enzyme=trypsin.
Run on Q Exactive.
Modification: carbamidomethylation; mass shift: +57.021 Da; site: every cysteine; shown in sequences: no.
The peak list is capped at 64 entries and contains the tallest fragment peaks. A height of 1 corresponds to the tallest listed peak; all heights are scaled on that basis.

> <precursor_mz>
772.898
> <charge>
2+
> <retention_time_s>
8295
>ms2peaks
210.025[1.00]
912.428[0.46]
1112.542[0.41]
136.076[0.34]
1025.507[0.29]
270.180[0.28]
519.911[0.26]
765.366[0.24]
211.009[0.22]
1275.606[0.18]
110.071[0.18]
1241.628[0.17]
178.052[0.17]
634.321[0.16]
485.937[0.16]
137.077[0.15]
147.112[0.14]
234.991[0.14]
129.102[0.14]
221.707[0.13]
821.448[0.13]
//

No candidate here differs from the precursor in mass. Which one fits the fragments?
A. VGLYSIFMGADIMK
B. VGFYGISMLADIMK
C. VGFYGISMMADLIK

VGLYSIFMGADIMK, listed as A. Tally of matched b and y ions: 8 for A, 2 for B and 2 for C.

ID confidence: almost certain, 99%
Explained peaks: {"a_2": 129.102, "Y immonium": 136.076, "y_1": 147.112, "b_3": 270.180, "y_6": 634.321, "y_7": 765.366, "y_8": 912.428, "y_9": 1025.507, "y_10": 1112.542, "y_11": 1275.606}